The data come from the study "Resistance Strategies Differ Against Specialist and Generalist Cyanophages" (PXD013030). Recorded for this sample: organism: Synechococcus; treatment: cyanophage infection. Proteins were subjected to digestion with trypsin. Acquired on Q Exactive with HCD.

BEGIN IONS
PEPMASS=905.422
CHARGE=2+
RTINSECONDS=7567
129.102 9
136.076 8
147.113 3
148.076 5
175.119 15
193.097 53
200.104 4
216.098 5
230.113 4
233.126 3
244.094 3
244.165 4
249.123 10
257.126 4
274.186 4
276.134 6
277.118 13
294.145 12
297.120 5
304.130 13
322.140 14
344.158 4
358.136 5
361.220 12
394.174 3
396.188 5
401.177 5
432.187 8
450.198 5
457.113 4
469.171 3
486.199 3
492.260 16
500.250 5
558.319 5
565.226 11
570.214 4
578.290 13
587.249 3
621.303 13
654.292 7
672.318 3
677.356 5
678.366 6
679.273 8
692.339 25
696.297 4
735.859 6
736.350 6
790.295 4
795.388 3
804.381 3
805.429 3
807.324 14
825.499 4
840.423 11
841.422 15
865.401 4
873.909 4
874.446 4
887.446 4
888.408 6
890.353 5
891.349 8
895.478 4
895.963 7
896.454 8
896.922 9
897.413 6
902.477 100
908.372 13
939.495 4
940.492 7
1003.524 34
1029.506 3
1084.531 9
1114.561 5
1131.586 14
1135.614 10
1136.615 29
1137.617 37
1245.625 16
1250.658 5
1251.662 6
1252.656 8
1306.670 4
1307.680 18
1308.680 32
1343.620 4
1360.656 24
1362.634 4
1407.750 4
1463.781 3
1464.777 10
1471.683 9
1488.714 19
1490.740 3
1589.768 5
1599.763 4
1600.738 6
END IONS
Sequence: [Carbamidomethyl]-YTQDNQTPIAEMSVR - 80%; something unlisted - 20%
Identified fragments: 175.119 -> y1+ | 274.186 -> y2+ | 361.220 -> y3+ | 492.260 -> y4+ | 621.303 -> y5+ | 692.339 -> y6+ | 805.429 -> y7+ | 902.477 -> y8+ | 1003.524 -> y9+ | 1131.586 -> y10+ | 1245.625 -> y11+ | 1360.656 -> y12+ | 1488.714 -> y13+ | 1589.768 -> y14+ | 795.388 -> y14++ | 322.140 -> b2+ | 450.198 -> b3+ | 565.226 -> b4+ | 679.273 -> b5+ | 807.324 -> b6+ | 908.372 -> b7+ | 1114.561 -> y10-NH3+ | 1343.620 -> y12-NH3+ | 672.318 -> y12-NH3++ | 1471.683 -> y13-NH3+ | 735.859 -> y13-H2O++ | 736.350 -> y13-NH3++ | 304.130 -> b2-H2O+ | 432.187 -> b3-H2O+ | 790.295 -> b6-NH3+ | 891.349 -> b7-NH3+ | 193.097 -> a1+ | 294.145 -> a2+ | 896.922 -> parent-NH3++ | 216.098 -> int(QD-CO) | 230.113 -> int(TQ) | 244.094 -> int(QD) | 344.158 -> int(NQT) | 358.136 -> int(QDN) | 136.076 -> imm. Y